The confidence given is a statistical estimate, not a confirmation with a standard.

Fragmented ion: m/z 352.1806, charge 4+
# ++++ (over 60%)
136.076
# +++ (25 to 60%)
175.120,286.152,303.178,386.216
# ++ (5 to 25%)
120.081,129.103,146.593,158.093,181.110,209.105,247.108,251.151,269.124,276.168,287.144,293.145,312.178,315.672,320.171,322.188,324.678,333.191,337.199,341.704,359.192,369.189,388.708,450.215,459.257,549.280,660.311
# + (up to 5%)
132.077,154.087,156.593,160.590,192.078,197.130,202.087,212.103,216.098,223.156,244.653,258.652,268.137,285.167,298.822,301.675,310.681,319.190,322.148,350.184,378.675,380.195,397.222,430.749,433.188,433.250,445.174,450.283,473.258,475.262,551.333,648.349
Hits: {"KAHLTNQYM(+15.99)QR": 0.99}
Modified residues: oxidation on M9
Cleavages seen: 8 of 10
Protein: Polyadenylate-binding protein 4 (PABPC4, Q13310)
Location: 375-385
Neutral mass: 1404.693 Da
Order taken from the database: K1-H3
Explained peaks: 136.076 imm Y, 158.093 y1-NH3, 160.590 b3-NH3²⁺, 175.120 y1, 181.110 int(AH-CO), 209.105 int(AH), 216.098 int(TN), 223.156 int(HL-CO), 251.151 int(HL), 276.168 b5²⁺, 285.167 y2-H2O, 286.152 y2-NH3, 303.178 y2, 319.190 b3-H2O, 320.171 b3-NH3, 322.188 int(AHL), 324.678 b6-NH3²⁺, 333.191 b6²⁺, 337.199 b3, 386.216 y3-CH4SO, 388.708 b7-NH3²⁺, 397.222 b7²⁺, 433.188 y3-NH3, 450.215 y3, 450.283 b4, 549.280 y4-CH4SO, 551.333 b5, 648.349 b6-NH3

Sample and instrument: The material is from Homo sapiens. Conditions of this sample: strain: HEK293T; material: cells; genotype: Flag-YAP with HA-TAK1 kinase-dead overexpression; extract: anti-Flag immunoprecipitate (YAP). The proteins underwent trypsin digestion. The mass spectrometer used was LTQ Orbitrap Elite, with HCD as the fragmentation method.